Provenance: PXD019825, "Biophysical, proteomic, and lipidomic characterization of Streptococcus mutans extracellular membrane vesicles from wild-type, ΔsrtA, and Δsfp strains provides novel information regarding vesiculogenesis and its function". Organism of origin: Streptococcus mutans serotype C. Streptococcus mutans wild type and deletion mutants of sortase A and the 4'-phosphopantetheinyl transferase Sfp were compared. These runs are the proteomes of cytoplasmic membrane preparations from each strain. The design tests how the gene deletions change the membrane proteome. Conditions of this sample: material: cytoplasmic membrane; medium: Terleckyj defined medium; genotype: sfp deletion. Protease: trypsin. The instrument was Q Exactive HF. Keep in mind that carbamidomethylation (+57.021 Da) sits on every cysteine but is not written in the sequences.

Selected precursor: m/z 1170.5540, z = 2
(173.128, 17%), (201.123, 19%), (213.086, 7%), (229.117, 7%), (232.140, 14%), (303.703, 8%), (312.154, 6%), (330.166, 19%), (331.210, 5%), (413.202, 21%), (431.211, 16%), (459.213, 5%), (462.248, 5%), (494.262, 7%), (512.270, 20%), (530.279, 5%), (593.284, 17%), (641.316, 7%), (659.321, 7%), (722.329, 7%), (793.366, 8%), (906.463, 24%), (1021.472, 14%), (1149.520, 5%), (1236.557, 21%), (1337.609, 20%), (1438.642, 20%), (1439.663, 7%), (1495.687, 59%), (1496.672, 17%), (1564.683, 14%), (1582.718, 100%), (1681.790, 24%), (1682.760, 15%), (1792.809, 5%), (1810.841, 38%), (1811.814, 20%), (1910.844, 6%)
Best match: SIETVEVSGTTSQDLAEMMVGR
Reliability: secure, 99%
Modifications: none; Calculated mass: 2339.0985 Da; Mass error: -2.1 ppm; Explained intensity: 86%; Bond coverage: 19 of 21; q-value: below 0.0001; Protein: ABC transporter ATP-binding protein (IGS65_002670, A0AAX1K4I4); Species: Streptococcus mutans; Order not shown by the fragments: S1-I2, G21-R22
Peak assignments:
173.128: a2
201.123: b2
229.117: int. VE
232.140: y2
312.154: b3-H2O
330.166: b3
331.210: y3
413.202: b4-H2O
431.211: b4
462.248: y4
512.270: b5-H2O
530.279: b5
593.284: y5
641.316: b6-H2O
659.321: b6
722.329: y6
793.366: y7
906.463: y8
1021.472: y9
1149.520: y10
1236.557: y11
1337.609: y12
1438.642: y13
1495.687: y14
1564.683: y15-H2O
1582.718: y15
1681.790: y16
1792.809: y17-H2O
1810.841: y17